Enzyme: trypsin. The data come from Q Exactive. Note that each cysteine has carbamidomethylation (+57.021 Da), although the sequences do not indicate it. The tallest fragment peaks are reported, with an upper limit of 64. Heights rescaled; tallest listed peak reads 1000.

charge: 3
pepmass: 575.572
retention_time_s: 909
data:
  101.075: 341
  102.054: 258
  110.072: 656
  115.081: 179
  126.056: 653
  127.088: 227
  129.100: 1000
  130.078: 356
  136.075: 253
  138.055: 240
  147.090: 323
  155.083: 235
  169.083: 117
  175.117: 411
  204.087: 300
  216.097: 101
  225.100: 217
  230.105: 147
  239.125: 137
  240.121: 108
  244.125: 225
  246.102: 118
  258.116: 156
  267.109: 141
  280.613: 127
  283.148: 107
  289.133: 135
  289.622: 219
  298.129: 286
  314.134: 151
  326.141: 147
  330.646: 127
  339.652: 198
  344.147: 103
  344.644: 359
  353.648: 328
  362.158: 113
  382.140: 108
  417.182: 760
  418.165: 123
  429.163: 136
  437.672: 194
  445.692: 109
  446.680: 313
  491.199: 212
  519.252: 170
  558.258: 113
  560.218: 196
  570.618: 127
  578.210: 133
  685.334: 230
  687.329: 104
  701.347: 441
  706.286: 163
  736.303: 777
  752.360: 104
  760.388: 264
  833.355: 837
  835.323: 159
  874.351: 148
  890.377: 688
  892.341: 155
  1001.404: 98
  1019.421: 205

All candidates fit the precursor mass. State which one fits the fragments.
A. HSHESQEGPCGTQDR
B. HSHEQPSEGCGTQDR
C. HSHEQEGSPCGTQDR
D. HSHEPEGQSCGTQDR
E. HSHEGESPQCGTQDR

A. In terms of matched b and y ions, the counts are 19 for A, 7 for B, 11 for C, 7 for D and 7 for E.

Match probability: 99%
Ions assigned:
- y1, 175.117
- y4, 519.252
- y6, 736.303
- y7, 833.355
- y7^2, 417.182
- y8, 890.377
- y8^2, 445.692
- y9, 1019.421
- b2, 225.100
- b3, 362.158
- b4, 491.199
- b4^2, 246.102
- b5^2, 289.622
- b6, 706.286
- b6^2, 353.648
- b7, 835.323
- b7^2, 418.165
- b8, 892.341
- b8^2, 446.680
- y5-18, 558.258
- y9-18, 1001.404
- b3-18, 344.147
- b5-18, 560.218
- b5-18^2, 280.613
- b6-18^2, 344.644
- b8-18, 874.351
- b8-18^2, 437.672
- internal GP-28, 127.088
- internal GP, 155.083
- internal SQ, 216.097
- internal HE, 267.109
- E immonium, 102.054
- H immonium, 110.072